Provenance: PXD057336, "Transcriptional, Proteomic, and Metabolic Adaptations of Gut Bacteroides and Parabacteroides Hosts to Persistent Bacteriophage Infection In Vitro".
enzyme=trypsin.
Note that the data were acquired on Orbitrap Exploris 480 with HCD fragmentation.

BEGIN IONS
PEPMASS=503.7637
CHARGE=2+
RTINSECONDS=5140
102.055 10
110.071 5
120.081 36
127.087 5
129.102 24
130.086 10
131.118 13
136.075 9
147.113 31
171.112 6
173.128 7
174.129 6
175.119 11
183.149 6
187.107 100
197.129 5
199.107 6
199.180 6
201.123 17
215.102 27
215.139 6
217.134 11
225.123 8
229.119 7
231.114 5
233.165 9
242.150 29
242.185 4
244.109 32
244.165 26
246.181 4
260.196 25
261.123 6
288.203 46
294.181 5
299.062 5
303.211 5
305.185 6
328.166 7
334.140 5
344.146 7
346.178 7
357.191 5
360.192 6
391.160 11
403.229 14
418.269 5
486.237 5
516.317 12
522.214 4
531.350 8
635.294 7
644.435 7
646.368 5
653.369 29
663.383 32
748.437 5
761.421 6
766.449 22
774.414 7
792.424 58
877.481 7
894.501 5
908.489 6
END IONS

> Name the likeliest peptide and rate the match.
DVEFLDIR
Certainty: 99%
Alternatives: none found

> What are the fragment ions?
102.055 [immonium E] | 120.081 [immonium F] | 175.119 [y1] | 187.107 [a2] | 201.123 [internal-VE-CO] | 215.102 [b2] | 229.119 [internal-VE] | 288.203 [y2] | 344.146 [b3] | 403.229 [y3] | 516.317 [y4] | 663.383 [y5] | 774.414 [y6-H2O] | 792.424 [y6]

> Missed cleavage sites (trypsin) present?
There are none.

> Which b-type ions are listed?
b2 and b3.

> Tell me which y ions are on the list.
y1, y2, y3, y4, y5 and y6.